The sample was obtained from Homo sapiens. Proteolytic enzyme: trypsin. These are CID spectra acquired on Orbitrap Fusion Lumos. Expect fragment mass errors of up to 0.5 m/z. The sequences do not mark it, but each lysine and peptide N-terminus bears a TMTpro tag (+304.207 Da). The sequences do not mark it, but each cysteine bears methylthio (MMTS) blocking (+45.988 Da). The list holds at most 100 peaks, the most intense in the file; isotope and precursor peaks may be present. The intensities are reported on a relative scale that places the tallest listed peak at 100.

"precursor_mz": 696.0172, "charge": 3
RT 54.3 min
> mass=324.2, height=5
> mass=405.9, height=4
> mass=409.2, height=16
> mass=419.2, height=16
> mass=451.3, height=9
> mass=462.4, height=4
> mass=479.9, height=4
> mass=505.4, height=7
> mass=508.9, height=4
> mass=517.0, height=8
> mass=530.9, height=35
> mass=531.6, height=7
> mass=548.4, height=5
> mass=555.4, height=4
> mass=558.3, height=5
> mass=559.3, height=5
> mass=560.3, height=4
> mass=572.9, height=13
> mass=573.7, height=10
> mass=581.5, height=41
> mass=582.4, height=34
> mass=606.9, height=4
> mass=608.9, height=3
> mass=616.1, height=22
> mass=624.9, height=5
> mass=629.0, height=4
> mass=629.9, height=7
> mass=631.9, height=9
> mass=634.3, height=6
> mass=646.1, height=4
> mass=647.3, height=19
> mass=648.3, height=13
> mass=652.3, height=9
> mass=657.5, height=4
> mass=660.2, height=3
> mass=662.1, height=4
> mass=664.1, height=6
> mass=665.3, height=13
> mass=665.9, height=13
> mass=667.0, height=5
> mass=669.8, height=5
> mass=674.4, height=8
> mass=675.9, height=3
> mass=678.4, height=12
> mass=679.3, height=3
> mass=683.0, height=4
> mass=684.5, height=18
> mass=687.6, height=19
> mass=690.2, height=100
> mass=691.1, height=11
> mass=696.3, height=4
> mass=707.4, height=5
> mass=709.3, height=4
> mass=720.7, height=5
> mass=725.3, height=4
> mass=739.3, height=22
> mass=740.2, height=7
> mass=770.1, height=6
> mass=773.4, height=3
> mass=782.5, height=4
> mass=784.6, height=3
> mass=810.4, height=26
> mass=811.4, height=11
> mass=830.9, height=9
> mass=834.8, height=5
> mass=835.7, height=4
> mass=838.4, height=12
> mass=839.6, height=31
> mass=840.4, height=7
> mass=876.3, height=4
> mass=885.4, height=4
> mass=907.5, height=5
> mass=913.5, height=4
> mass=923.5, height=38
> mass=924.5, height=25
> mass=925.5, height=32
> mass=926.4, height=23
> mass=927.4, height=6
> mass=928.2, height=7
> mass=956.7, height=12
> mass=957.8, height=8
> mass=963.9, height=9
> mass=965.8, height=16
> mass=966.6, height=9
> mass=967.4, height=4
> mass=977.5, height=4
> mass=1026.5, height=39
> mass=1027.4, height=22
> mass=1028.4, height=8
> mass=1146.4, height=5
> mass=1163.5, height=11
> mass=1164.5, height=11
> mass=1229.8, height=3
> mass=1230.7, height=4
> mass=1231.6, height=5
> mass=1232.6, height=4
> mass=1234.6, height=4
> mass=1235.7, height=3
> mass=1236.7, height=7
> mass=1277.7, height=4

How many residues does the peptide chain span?
Residue count: 15.

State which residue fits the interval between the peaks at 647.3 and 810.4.
The gap is 163.1, which matches tyrosine (Y), residue mass 163.1.

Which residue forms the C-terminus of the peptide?
The residue is arginine (R).

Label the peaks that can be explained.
[(690.2, "precursor-18^3"), (581.5, "b7^2"), (1026.5, "y9"), (923.5, "b5"), (530.9, "b6^2"), (925.5, "y8"), (839.6, "b12^2"), (810.4, "b4"), (924.5, "b5+i"), (926.4, "y8+i"), (1027.4, "y9+i"), (739.3, "y6"), (647.3, "b3"), (409.2, "y3"), (419.2, "b1"), (956.7, "b14^2"), (838.4, "y7"), (811.4, "b4+i"), (1163.5, "y10"), (652.3, "y5"), (674.4, "b9^2"), (740.2, "y6+i"), (634.3, "y5-18"), (624.9, "b8^2")]

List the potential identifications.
{"NPMYIHTSVSQDFSR": "firm, 99%"}